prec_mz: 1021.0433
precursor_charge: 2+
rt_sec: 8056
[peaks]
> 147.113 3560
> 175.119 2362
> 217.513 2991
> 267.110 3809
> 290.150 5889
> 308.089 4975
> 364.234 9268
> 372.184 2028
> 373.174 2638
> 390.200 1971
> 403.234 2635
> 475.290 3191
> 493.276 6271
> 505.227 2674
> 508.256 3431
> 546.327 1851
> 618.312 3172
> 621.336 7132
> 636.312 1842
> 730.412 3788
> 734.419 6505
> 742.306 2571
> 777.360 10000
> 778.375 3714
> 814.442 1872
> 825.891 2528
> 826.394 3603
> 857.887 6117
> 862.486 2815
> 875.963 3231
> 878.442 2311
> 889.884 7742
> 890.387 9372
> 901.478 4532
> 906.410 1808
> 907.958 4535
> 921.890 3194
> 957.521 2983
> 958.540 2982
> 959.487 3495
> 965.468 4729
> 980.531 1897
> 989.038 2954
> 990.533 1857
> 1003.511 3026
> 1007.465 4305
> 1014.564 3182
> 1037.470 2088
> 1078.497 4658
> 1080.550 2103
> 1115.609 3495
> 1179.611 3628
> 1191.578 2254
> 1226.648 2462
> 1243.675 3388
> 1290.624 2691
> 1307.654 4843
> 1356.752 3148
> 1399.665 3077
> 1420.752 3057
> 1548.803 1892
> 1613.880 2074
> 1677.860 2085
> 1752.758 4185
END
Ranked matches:
1) LLHEQIQTLSGQM[Oxidation]ASQLK (99%)
Modifications: oxidation on M13; Chemical formula: C87H149N25O29S; Intensity explained: 41%; Taxon: Danio rerio; Observed mass: 2040.072 Da
Interpreted peaks: 364.234 [b3], 621.336 [b5], 734.419 [b6], 493.276 [b4], 1307.654 [y12], 965.468 [y9], 907.958 [y16++], 901.478 [y9-CH4SO], 1179.611 [y11], 147.113 [y1], 1115.609 [y11-CH4SO], 508.256 [internal LHEQ], 875.963 [y16-CH4SO++], 475.290 [y4], 1014.564 [y10-CH4SO], 1356.752 [y13-CH4SO], 1420.752 [y13], 989.038 [precursor-CH4SO++], 862.486 [b7], 1290.624 [y12-NH3], 878.442 [y8], 1677.860 [y15], 1548.803 [y14], 814.442 [y8-CH4SO], 546.327 [y5]

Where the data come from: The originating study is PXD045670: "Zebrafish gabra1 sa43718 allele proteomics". The sample comes from Danio rerio. Digestion was done with trypsin. Acquisition was done on Q Exactive.